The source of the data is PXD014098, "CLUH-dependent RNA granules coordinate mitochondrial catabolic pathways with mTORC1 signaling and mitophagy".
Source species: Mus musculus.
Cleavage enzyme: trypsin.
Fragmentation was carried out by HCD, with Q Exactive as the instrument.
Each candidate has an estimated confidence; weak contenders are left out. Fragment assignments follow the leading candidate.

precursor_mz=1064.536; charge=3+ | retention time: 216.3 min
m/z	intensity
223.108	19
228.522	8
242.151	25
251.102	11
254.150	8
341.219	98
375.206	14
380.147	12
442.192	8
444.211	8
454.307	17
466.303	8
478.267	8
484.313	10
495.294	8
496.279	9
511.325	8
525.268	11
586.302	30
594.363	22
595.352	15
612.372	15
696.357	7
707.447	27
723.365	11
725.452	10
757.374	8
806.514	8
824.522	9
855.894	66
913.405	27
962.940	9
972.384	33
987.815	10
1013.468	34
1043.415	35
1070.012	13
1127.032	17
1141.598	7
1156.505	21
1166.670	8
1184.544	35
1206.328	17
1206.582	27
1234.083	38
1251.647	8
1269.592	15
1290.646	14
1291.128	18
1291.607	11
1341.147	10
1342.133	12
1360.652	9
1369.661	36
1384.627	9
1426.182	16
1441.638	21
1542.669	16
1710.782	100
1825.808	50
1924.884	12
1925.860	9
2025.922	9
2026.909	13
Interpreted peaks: nothing assigned
Top hit: unknown